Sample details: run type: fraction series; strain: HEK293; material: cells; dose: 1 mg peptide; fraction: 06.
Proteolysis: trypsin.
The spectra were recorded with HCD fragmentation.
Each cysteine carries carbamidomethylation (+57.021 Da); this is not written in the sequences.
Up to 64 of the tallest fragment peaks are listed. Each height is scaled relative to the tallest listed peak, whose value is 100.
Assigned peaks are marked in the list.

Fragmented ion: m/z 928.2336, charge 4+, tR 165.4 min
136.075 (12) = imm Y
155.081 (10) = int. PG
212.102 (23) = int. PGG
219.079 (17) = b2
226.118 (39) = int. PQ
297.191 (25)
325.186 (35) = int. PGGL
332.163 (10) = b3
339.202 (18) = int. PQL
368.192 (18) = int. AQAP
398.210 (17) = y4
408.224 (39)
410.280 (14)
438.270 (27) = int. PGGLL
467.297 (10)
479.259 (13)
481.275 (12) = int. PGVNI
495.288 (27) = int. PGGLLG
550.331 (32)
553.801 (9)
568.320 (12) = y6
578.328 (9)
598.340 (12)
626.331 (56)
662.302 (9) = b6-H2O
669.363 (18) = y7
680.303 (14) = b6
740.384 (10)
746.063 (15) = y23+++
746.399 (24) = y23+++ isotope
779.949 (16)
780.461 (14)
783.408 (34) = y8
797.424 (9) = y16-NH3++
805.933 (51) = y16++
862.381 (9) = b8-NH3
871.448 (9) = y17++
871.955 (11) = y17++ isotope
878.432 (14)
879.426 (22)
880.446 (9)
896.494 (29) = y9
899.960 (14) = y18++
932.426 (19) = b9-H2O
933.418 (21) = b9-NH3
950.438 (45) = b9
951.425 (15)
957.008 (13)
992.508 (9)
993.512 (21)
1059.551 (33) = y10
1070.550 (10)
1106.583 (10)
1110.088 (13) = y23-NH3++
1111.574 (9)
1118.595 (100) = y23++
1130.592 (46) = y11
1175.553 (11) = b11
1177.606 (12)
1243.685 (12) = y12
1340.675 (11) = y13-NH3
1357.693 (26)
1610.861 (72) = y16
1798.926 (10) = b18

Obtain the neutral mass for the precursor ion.
The calculation (m/z − 1.00728) × 4 returns 3708.905 Da.

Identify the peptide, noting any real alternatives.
{"SMLSNFAQAPQLSVPGGLLGMPGVNIAYLNTGIGGHK": 0.99}